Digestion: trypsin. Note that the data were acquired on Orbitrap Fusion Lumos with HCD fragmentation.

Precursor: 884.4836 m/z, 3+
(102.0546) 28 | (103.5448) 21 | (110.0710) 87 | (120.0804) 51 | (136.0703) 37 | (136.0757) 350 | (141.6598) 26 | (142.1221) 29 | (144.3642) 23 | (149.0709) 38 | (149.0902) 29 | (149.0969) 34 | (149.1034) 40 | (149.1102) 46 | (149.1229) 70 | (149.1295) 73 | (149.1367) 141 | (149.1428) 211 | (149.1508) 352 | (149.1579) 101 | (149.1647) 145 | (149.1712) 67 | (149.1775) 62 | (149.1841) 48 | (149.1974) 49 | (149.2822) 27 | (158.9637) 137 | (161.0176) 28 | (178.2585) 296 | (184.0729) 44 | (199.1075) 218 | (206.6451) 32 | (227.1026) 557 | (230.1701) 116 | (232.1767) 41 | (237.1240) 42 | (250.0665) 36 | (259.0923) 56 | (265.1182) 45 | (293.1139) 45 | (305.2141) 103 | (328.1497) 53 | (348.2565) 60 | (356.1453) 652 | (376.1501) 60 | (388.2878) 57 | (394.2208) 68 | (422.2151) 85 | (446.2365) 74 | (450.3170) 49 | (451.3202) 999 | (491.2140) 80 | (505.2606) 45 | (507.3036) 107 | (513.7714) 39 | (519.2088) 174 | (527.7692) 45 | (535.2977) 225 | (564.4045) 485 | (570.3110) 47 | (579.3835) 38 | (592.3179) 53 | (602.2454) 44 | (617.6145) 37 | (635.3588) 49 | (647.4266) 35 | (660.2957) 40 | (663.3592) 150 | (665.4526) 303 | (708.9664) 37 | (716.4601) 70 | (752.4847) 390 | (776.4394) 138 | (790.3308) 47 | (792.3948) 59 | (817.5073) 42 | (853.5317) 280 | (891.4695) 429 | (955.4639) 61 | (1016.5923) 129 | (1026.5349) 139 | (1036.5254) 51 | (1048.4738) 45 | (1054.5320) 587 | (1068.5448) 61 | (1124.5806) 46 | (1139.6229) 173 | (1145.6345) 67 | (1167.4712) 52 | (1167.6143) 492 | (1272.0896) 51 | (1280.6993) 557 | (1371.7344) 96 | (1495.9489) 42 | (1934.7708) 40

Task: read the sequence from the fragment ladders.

The neutral mass is 2650.429 Da for the 3+ precursor at m/z 884.4836.

y ions: C-terminus first, starting mass water plus a proton (19.018):
y1 451.3202: +432.3024 = K(+304.21)
y2 564.4045: +113.0843 = L/I
y3 665.4526: +101.0481 = T
y4 752.4847: +87.0321 = S
y5 853.5317: +101.0470 = T
y6 1016.5923: +163.0606 = Y
y7 1145.6345: +129.0422 = E
y9 1371.7344: +226.0999 = perhaps E + P (order unknown)
Delta mass, final y ion to intact peptide (MH+): 1279.70 = a stretch that the mass alone does not identify

The b series is read from the N-terminus and starts from a proton (1.007):
b ion 422.2151: +421.2078 = a stretch that the mass alone does not identify
b ion 535.2977: +113.0826 = L/I
b ion 592.3179: +57.0202 = G
b ion 663.3592: +71.0413 = A
b ion 776.4394: +113.0802 = L/I
b ion 891.4695: +115.0301 = D
b ion 1054.5320: +163.0625 = Y
b ion 1167.6143: +113.0823 = L/I
b ion 1280.6993: +113.0850 = L/I

Together the steps give <421.2078>LGALDYLL<226.0999>EYTSTLK[TMTpro], with each open stretch written as its mass. L is written for L/I.

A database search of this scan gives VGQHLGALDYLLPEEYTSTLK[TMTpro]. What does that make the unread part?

Gap 421.2078 -> VGQH (421.207)
Gap 226.0999 -> PE (226.095)
Whole peptide: calculated 2650.418 Da, measured 2650.429.

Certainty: 0.99
Labelled peaks: 451.3202 = y1; 356.1453 = internal PEE; 1054.5320 = b10; 227.1026 = internal PE; 1280.6993 = b12; 1167.6143 = b11; 564.4045 = y2; 891.4695 = b9; 752.4847 = y4; 136.0757 = immonium Y; 665.4526 = y3; 853.5317 = y5; 535.2977 = b5; 199.1075 = internal PE-CO; 519.2088 = internal PEEY; 1139.6229 = a11; 663.3592 = b7; 1026.5349 = a10; 776.4394 = b8; 1016.5923 = y6; 507.3036 = a5; 305.2141 = whole tag; 1371.7344 = y9; 110.0710 = immonium H; 422.2151 = b4; 446.2365 = b9^2+; 394.2208 = a4; 1145.6345 = y7; 259.0923 = internal EE; 592.3179 = b6; 1036.5254 = b10-H2O; 635.3588 = a7; 265.1182 = internal YT; 527.7692 = b10^2+; 293.1139 = internal EY; 237.1240 = internal YT-CO; 102.0546 = immonium E